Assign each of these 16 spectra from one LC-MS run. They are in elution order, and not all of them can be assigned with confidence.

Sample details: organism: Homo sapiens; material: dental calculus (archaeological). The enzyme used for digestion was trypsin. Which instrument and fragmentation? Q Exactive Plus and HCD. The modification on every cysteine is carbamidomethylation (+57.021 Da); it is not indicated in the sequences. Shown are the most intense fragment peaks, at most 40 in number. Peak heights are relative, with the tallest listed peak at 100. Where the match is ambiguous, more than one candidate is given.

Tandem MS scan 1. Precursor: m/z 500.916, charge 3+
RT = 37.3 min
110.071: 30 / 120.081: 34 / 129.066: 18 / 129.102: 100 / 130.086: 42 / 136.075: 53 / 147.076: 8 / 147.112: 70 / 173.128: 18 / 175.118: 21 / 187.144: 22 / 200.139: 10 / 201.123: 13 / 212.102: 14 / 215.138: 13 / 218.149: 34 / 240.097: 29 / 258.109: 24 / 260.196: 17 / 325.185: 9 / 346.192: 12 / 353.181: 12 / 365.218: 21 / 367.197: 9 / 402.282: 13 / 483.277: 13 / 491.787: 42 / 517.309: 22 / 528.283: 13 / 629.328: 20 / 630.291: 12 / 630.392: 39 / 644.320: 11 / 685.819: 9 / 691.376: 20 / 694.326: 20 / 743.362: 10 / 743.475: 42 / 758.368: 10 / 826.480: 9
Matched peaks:
120.081,Imm-F
129.102,y1-H2O+
130.086,y1-NH3+
136.075,Imm-Y
147.112,y1+
187.144,a2+
200.139,y2-H2O+
201.123,y2-NH3+
215.138,b2+
218.149,y2+
240.097,int(QE-H2O)
258.109,int(QE)
365.218,y3+
528.283,y4+
629.328,y5+
685.819,y11-NH3++
694.326,y11++
743.362,b6+
758.368,y6+
Likeliest peptide: LTRQEN(+0.98)ETYFAK
Match confidence: about even
Competing matches: LTRQ(+0.98)ENETYFAK [less likely]
Observed mass: 1499.726 Da

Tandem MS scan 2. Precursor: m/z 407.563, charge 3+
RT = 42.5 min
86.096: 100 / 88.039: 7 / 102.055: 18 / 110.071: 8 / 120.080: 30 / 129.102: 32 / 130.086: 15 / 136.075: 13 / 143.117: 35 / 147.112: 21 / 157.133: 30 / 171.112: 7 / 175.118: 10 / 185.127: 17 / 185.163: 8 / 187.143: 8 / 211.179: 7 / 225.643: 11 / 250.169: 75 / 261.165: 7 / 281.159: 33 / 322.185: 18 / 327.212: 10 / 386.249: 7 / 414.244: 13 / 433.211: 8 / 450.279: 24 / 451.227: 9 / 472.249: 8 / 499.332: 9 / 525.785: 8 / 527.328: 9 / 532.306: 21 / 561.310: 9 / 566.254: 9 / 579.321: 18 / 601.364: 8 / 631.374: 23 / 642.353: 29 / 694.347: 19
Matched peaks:
86.096,Imm-L/I
102.055,Imm-E
120.080,Imm-F
129.102,y1-H2O+
130.086,y1-NH3+
147.112,y1+
157.133,a2+
185.127,b2+
225.643,y3++
281.159,y4-H2O++
450.279,y3+
472.249,int(ATER(+14.02))
561.310,y4-H2O+
579.321,y4+
642.353,b6+
Likeliest peptide: IATER(+14.02)GERFK
Match confidence: less likely
Competing matches: IATE(+14.02)RGERFK [less likely]; IATERGE(+14.02)RFK [less likely]
Observed mass: 1219.667 Da

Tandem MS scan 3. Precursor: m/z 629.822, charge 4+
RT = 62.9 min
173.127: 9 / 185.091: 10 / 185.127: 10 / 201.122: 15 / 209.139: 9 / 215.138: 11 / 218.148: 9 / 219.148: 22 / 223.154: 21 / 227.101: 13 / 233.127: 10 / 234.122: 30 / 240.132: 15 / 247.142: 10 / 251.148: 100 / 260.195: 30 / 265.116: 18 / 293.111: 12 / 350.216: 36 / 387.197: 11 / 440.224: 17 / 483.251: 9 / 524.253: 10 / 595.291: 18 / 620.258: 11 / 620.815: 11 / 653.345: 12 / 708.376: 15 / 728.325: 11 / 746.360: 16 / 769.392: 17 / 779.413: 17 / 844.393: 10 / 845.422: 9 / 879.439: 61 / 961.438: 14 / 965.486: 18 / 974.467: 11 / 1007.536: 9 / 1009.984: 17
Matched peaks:
219.148,int(VF-CO)
223.154,a2+
227.101,int(PE)
247.142,int(VF)
251.148,b2+
260.195,y2+
265.116,int(TY)
293.111,int(YE)
350.216,b3+
440.224,y7++
483.251,int(QKPE)
653.345,y5+
769.392,y13++
879.439,y7+
974.467,y17++
1007.536,y8+
1009.984,y18++
Likeliest peptide: LHVFAGSEHPYAAQKPETYEIK with an M+1 precursor
Match confidence: highly likely
Competing matches: -
Observed mass: 2515.259 Da (M+1 peak)

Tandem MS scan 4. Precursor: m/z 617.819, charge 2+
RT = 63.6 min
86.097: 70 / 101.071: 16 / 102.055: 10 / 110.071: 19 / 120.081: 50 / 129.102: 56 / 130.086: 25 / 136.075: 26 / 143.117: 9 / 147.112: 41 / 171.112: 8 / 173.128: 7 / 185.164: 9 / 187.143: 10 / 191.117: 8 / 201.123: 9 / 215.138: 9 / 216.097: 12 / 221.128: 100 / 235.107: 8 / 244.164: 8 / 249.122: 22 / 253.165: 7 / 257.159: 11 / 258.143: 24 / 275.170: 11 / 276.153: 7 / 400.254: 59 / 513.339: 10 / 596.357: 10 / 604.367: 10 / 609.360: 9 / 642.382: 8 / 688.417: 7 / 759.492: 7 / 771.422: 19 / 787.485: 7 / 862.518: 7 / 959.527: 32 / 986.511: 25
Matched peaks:
86.097,Imm-L/I
101.071,Imm-Q
102.055,Imm-E
120.081,Imm-F
129.102,y1-H2O+
130.086,y1-NH3+
147.112,y1+
216.097,int(SQ)
221.128,a2+
235.107,int(FS)
249.122,b2+
400.254,y4+
513.339,y5+
642.382,y6+
771.422,y7+
986.511,y9+
Likeliest peptide: TFSQQ(+0.98)ELPGVK
Match confidence: almost certain
Competing matches: -
Observed mass: 1233.623 Da

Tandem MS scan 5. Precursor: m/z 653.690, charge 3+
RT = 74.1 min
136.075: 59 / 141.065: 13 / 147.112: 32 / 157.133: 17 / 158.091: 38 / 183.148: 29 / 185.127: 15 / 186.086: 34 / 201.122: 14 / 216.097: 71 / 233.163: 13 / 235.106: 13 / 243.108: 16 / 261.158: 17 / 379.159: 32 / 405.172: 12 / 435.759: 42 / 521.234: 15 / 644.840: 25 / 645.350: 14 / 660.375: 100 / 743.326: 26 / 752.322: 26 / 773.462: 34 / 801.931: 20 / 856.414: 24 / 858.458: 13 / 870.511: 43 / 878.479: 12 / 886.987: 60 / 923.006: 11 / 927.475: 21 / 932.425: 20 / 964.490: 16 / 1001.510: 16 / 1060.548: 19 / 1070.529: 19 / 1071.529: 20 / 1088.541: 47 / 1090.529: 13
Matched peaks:
147.112,y1+
158.091,a2+
186.086,b2+
243.108,b3+
435.759,y8++
660.375,y6+
773.462,y7+
801.931,y15++
870.511,y8+
878.479,y17-NH3++
886.987,y17++
1001.510,b10+
1060.548,a11+
1070.529,b11-H2O+
1071.529,b11-H2O+ isotope
1088.541,b11+
Likeliest peptide: NAGILRDFGGSPIGNSRVK with an M+1 precursor
Match confidence: highly likely
Competing matches: -
Observed mass: 1958.048 Da (M+1 peak)

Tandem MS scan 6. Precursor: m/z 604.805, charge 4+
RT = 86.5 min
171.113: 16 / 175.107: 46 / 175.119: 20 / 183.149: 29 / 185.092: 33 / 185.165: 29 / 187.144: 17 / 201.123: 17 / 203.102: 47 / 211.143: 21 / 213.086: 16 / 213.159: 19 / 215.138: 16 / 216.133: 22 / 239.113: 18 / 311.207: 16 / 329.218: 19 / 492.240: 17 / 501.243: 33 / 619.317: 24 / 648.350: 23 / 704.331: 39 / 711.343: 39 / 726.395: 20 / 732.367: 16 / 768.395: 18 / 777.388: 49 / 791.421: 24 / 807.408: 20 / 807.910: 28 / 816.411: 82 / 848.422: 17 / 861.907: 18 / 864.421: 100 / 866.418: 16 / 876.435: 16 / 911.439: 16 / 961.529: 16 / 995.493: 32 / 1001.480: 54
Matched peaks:
175.107,a2+
175.119,y1+
183.149,int(PI-CO)
185.092,b2-H2O+
187.144,int(TL-CO)
203.102,b2+
211.143,int(PI)
215.138,int(TL)
239.113,int(TH)
492.240,y8-H2O++
501.243,y8++
648.350,y5+
711.343,y12++
777.388,y6+
807.408,y14-H2O++
807.910,y14-H2O++ isotope
816.411,y14++
864.421,y7+
876.435,y15-NH3++
1001.480,y8+
Likeliest peptide: TTETLTHPIFSSVHSETQMLR with an M+1 precursor
Match confidence: highly likely
Competing matches: -
Observed mass: 2415.191 Da (M+1 peak)

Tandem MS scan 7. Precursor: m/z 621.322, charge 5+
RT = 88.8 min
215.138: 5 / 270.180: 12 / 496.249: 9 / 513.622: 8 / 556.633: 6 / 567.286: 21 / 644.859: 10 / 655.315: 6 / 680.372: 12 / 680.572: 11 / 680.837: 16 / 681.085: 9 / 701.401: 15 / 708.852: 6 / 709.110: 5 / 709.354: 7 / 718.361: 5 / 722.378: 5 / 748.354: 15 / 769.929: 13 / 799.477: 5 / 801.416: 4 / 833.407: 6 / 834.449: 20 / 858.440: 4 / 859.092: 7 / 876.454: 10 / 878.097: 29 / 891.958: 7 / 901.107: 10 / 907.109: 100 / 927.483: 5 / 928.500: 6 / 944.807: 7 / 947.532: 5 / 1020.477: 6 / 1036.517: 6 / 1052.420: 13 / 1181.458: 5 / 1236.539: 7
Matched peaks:
270.180,b3+
496.249,y4+
513.622,y14+++
556.633,y15+++
567.286,y5+
644.859,y12++
680.372,y6+
701.401,y13++
769.929,y14++
859.092,y23+++
878.097,y24+++
891.958,y16++
907.109,y25+++
927.483,y17++
944.807,y26+++
947.532,y9+
Likeliest peptide: VVALSGGYSREEADEHLARNPGLIASFSR with an M+1 precursor
Match confidence: almost certain
Competing matches: -
Observed mass: 3101.574 Da (M+1 peak)

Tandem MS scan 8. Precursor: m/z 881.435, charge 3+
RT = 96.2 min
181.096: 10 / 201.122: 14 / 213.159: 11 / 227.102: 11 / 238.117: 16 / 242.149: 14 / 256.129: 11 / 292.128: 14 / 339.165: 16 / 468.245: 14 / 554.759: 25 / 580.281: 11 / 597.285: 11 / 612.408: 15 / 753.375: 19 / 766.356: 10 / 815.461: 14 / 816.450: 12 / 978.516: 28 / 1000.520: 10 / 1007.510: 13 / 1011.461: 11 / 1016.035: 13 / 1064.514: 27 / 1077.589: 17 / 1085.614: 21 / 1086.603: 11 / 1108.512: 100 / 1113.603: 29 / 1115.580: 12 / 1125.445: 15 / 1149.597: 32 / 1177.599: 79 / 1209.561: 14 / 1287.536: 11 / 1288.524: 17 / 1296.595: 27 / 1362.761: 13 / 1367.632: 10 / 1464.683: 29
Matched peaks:
201.122,y2-NH3+
227.102,int(PE)
238.117,int(PAS-H2O)
256.129,int(PAS)
292.128,b2+
468.245,y4+
554.759,y10++
597.285,y5+
753.375,y7+
1000.520,b9-CH4SO+
1011.461,y9+
1064.514,b9+
1108.512,y10+
1113.603,b10-CH4SO+
1177.599,b10+
1209.561,y11+
1296.595,y12+
1367.632,y13+
1464.683,y14+
Likeliest peptide: YQDIARM(+15.99)LGLPASTPEEGVESYAK with an M+1 precursor
Match confidence: almost certain
Competing matches: -
Observed mass: 2641.283 Da (M+1 peak)

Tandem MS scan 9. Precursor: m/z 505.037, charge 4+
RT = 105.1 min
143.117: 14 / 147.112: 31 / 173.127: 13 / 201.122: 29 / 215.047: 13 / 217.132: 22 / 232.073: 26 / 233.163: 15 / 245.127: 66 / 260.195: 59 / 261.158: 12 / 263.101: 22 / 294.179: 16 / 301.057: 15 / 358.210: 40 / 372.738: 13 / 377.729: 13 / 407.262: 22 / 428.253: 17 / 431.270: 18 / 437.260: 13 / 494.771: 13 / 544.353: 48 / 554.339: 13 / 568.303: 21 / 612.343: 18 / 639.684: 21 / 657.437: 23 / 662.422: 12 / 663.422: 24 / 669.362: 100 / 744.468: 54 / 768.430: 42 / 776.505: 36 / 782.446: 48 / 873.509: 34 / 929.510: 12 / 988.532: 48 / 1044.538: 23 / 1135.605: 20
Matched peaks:
147.112,y1+
372.738,y6++
428.253,y7-H2O++
431.270,y3+
437.260,y7++
494.771,y8++
544.353,y4+
568.303,y9++
639.684,y16+++
657.437,y5+
744.468,y6+
768.430,b7+
873.509,y7+
988.532,y8+
1135.605,y9+
Likeliest peptide: VGIRVQDIFDESILRQK with an M+1 precursor
Match confidence: less likely
Competing matches: VGIRVQDLFDESILRQK with an M+1 precursor [less likely]; VGLRVQDLFDESILRQK with an M+1 precursor [less likely]
Observed mass: 2016.119 Da (M+1 peak)

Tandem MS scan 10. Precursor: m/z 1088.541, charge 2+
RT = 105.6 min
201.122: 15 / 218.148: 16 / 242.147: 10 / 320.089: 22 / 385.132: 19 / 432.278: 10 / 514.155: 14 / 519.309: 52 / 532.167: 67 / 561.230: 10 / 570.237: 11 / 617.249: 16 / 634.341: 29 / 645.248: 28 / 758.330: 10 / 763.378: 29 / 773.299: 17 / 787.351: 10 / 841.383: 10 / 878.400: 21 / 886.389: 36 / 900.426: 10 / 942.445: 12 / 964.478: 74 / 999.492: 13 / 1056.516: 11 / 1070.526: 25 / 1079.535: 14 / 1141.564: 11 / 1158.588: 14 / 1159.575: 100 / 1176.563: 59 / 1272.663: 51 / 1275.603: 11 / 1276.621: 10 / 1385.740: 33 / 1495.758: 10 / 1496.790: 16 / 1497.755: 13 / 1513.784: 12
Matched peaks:
201.122,y2-NH3+
218.148,y2+
242.147,int(IQ)
320.089,int(DGM(+15.99))
385.132,b4-H2O+
432.278,y4+
519.309,y5+
532.167,b5-H2O+
570.237,int(PLN(+0.98)EN(+0.98))
634.341,y6+
645.248,b6-H2O+
763.378,y7+
878.400,y8+
886.389,b8-H2O+
964.478,y18-H2O++
1141.564,y11-H2O+
1159.575,y11+
1272.663,y12+
1385.740,y13+
Likeliest peptide: ETDGM(+15.99)IQLLAPLN(+0.98)EN(+0.98)STIAK
Match confidence: almost certain
Competing matches: -
Observed mass: 2175.067 Da

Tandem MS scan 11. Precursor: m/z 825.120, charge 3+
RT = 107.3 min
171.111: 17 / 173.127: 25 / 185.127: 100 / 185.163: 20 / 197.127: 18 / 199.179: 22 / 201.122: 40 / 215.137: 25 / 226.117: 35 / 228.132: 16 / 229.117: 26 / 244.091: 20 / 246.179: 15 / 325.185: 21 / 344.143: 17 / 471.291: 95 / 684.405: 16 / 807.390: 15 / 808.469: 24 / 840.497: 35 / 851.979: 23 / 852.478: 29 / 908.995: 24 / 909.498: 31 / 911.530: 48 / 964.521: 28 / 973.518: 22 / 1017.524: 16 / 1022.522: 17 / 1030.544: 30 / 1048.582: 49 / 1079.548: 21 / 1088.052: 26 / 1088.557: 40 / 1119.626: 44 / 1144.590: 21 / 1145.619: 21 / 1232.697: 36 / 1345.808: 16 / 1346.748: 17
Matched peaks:
185.127,b2+
197.127,int(VP)
201.122,int(LD-CO)
226.117,int(PQ)
228.132,int(QV)
229.117,int(LD)
244.091,int(DQ)
246.179,y2+
325.185,int(VPQ)
344.143,int(LDD)
471.291,y4+
684.405,y6+
808.469,y17++
840.497,y8+
851.979,y18++
852.478,y18++ isotope
908.995,y19++
909.498,y19++ isotope
911.530,y9+
964.521,y20-NH3++
1030.544,y21++
1048.582,y10+
1079.548,y22-NH3++
1088.052,y22++
1088.557,y22++ isotope
1119.626,y11+
1144.590,y23++
1232.697,y12+
1345.808,y13+
Likeliest peptide: ALLDDQNSGAAALLAHAGVNVPQVK with an M+1 precursor
Match confidence: highly likely
Competing matches: -
Observed mass: 2472.338 Da (M+1 peak)

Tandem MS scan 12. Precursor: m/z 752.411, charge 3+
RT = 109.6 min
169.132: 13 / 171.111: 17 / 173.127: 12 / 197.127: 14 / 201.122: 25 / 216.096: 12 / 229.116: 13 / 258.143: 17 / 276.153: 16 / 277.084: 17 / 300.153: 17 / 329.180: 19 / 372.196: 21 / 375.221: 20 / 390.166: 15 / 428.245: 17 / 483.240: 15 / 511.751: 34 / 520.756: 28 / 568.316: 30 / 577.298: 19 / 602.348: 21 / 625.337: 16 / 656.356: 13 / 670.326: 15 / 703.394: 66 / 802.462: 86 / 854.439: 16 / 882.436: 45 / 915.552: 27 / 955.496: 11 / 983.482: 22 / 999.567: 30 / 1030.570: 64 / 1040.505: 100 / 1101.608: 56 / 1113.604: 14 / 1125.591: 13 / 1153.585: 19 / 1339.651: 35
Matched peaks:
169.132,int(PV-CO)
171.111,int(GL)
173.127,int(VT-CO)
197.127,int(PV)
201.122,int(VT)
216.096,b3+
229.116,int(DI)
258.143,y2-H2O+
276.153,y2+
300.153,int(LAD)
329.180,int(TNL)
372.196,b4+
375.221,y3+
428.245,int(IVTN)
483.240,b10-H2O++
511.751,b11-H2O++
520.756,b11++
568.316,b6+
577.298,b12++
602.348,y5+
625.337,b7+
670.326,b14++
703.394,y6+
802.462,y7+
854.439,a9+
882.436,b9+
915.552,y8+
983.482,b10+
1030.570,y9+
1040.505,b11+
1101.608,y10+
1125.591,a12+
1153.585,b12+
1339.651,b14+
Likeliest peptide: SGARPVGQETGLADIVTNLVEK with an M+1 precursor
Match confidence: almost certain
Competing matches: -
Observed mass: 2254.211 Da (M+1 peak)

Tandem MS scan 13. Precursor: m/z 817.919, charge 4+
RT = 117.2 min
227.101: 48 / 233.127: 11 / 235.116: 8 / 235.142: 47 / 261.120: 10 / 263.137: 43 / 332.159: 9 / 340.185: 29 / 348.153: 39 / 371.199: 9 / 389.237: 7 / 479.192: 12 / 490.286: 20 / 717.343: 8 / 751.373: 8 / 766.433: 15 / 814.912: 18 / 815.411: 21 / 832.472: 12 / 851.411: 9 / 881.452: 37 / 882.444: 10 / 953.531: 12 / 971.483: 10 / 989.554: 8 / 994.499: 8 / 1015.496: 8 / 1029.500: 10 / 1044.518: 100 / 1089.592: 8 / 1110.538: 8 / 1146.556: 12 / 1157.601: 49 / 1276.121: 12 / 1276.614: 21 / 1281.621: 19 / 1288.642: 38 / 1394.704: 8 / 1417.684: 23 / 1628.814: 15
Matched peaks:
235.142,a2+
263.137,b2+
332.159,int(PYA)
340.185,int(LPE)
371.199,y3+
814.912,y14++
815.411,y14++ isotope
971.483,y17++
994.499,y8+
1110.538,y19++
1276.121,y22++
1276.614,y22++ isotope
1281.621,y11+
1394.704,y12+
1628.814,y14+
Likeliest peptide: YVLPELPYAYDALEPHISAEIMELHHSK with an M+3 precursor
Match confidence: highly likely
Competing matches: -
Observed mass: 3267.647 Da (M+3 peak)

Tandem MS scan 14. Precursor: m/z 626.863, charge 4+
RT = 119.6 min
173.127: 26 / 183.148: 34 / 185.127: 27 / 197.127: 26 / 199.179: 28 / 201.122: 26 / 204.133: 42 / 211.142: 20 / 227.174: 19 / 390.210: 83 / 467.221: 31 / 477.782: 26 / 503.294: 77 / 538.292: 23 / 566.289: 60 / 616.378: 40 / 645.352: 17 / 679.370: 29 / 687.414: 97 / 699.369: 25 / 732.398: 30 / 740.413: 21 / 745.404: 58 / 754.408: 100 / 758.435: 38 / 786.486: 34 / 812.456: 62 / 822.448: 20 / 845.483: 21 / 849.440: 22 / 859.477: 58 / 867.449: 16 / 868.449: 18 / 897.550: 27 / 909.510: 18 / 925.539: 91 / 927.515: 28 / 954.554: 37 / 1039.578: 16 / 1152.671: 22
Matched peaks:
173.127,int(SL-CO)
183.148,int(PL-CO)
185.127,int(AI)
197.127,b2-H2O+
199.179,int(IL-CO)
201.122,int(SL)
204.133,y2+
211.142,int(PL)
227.174,int(IL)
390.210,y3+
467.221,b4+
503.294,y4+
538.292,a5+
566.289,b5+
616.378,y5+
679.370,b6+
687.414,y6+
745.404,b14-H2O++
754.408,b14++
786.486,y7+
849.440,b8-H2O+
859.477,b16++
867.449,b8+
868.449,b8+ isotope
Likeliest peptide: ITDHVITSLVNRGTPLVAILWGK with an M+1 precursor
Match confidence: almost certain
Competing matches: -
Observed mass: 2503.423 Da (M+1 peak)

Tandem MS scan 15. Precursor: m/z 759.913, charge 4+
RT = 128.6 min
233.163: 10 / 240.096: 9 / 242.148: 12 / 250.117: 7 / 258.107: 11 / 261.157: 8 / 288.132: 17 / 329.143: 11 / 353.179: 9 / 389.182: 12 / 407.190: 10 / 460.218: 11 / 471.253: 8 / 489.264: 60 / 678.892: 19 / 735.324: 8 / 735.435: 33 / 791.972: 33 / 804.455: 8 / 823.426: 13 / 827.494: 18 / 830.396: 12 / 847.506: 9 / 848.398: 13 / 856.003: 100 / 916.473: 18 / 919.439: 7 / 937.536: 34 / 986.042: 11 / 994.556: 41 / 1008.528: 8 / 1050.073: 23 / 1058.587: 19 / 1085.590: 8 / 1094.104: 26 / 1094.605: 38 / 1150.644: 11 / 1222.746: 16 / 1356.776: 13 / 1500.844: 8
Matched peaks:
240.096,int(EQ-H2O)
242.148,int(QL)
258.107,int(EQ)
288.132,b3-H2O+
329.143,int(AEQ)
389.182,b4-H2O+
407.190,b4+
460.218,b5-H2O+
471.253,y5-H2O+
489.264,y5+
678.892,y12++
735.324,b7+
735.435,y13++
791.972,y14++
827.494,y15++
830.396,b8-H2O+
856.003,y16++
919.439,b9+
937.536,y17++
986.042,y18-NH3++
994.556,y18++
1050.073,y19-NH3++
1058.587,y19++
1085.590,y20-NH3++
1094.104,y20++
1094.605,y20++ isotope
1150.644,y21++
1356.776,y12+
Likeliest peptide: ASFTAEQLAQNYGALIEEVLRLKPSSAK with an M+2 precursor
Match confidence: highly likely
Competing matches: -
Observed mass: 3035.623 Da (M+2 peak)

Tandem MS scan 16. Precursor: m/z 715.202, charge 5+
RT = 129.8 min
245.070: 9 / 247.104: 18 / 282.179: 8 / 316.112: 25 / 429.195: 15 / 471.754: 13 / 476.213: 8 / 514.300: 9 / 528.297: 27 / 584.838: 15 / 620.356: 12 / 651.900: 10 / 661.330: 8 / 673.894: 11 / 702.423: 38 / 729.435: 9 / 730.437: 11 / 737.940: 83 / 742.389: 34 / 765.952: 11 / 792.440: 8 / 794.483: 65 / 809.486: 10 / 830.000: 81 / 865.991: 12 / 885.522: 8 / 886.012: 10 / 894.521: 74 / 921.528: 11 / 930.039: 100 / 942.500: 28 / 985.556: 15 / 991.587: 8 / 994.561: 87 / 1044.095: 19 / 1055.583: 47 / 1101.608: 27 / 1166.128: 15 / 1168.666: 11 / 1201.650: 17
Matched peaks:
282.179,int(PLA)
316.112,int(AED)
429.195,int(IAED)
471.754,b9++
476.213,b4+
528.297,b10++
584.838,b11++
620.356,b12++
651.900,y11++
661.330,b6+
702.423,y12++
737.940,y13++
742.389,b14++
794.483,y14++
830.000,y15++
885.522,y16-H2O++
886.012,y16-NH3++
894.521,y16++
921.528,y17-NH3++
930.039,y17++
942.500,b9+
985.556,y18-H2O++
991.587,b10-CH4SO+
994.561,y18++
1044.095,y19++
1055.583,b10+
1101.608,y20++
1166.128,y21++
1168.666,b11+
1201.650,y22++
Likeliest peptide: VM(+15.99)QTGKPLAIIAEDVEAEALATLVVNRIRGTFK with an M+2 precursor
Match confidence: almost certain
Competing matches: -
Observed mass: 3570.974 Da (M+2 peak)